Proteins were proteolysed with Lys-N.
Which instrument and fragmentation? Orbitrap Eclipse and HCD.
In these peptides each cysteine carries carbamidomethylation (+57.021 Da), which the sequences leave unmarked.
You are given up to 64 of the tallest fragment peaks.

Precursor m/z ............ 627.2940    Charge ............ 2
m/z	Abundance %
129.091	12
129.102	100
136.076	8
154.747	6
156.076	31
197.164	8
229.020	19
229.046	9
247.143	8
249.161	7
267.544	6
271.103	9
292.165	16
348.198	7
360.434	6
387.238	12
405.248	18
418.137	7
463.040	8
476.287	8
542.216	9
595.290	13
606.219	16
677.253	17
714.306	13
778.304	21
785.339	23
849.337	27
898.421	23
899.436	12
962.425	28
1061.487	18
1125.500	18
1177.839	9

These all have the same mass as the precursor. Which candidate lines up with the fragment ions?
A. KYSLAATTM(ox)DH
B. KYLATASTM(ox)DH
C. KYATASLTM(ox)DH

KYLATASTM(ox)DH, choice B. Matched b and y ions stand at 6 for A, 12 for B and 6 for C.

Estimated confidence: secure
Fragment annotation:
- 136.076: immonium Y
- 156.076: y1+
- 271.103: y2+
- 292.165: b2+
- 387.238: b3-H2O+
- 405.248: b3+
- 418.137: y3+
- 476.287: b4+
- 542.216: y5-CH4SO+
- 595.290: prec-CH4SO++
- 606.219: y5+
- 677.253: y6+
- 714.306: y7-CH4SO+
- 778.304: y7+
- 785.339: y8-CH4SO+
- 849.337: y8+
- 898.421: y9-CH4SO+
- 962.425: y9+
- 1061.487: y10-CH4SO+
- 1125.500: y10+